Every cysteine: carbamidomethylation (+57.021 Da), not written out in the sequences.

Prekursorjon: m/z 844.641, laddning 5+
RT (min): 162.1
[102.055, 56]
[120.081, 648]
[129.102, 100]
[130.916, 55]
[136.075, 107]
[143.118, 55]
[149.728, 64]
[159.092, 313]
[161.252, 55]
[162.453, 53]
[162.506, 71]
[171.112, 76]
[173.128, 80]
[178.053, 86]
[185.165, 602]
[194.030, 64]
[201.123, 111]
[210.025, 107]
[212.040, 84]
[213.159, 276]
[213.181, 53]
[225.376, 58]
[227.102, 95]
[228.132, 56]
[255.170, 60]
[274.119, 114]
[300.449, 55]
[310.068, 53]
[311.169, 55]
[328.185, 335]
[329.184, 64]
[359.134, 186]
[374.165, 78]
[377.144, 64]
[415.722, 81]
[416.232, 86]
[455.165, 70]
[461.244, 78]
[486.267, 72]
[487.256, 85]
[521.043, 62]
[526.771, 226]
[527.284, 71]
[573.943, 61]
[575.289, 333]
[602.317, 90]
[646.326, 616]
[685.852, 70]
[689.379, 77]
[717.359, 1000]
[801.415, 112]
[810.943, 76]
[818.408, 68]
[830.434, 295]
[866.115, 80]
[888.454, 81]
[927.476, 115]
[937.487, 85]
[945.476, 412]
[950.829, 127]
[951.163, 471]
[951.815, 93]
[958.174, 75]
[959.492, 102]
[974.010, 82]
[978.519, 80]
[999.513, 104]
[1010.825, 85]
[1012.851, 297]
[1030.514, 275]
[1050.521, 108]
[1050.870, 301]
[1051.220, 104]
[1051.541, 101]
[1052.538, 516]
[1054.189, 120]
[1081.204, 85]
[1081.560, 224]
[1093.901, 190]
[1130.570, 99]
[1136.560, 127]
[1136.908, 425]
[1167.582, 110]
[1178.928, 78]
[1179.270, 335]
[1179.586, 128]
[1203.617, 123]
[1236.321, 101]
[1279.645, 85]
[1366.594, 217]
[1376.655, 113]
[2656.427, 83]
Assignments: 102.055: imm. E | 120.081: imm. F | 136.075: imm. Y | 143.118: int GL-CO | 159.092: imm. W | 171.112: int GL | 185.165: a2+ | 213.159: b2+ | 227.102: int PE | 328.185: b3+ | 359.134: int DWG | 415.722: y8++ | 461.244: y4+ | 487.256: int IPEF | 575.289: y5+ | 602.317: y11++ | 646.326: y6+ | 717.359: y7+ | 830.434: y8+ | 950.829: y25+++ | 951.163: y25+++ isotope | 959.492: y9-H2O+ | 999.513: y18-H2O++ | 1012.851: y26+++ | 1081.204: b27+++ | 1178.928: y30+++ | 1179.270: y30+++ isotope | 1203.617: y11+
Hits:
- VLDWGLQEQLWPHMEALRPRPSVYIPEFIAANQSAR selected as M+1, very likely
Protein match: Inositol-3-phosphate synthase 1 (ISYNA1, Q9NPH2)
Residues: 156-191
Taxon: Homo sapiens

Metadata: Sample species: Homo sapiens. Experimental condition: material: UPS1 protein standard spike-in; dose: 600 fmol UPS1; method: Q Exactive shotgun LC-MS/MS. The protease used was trypsin. The technique used to fragment the peptides was HCD.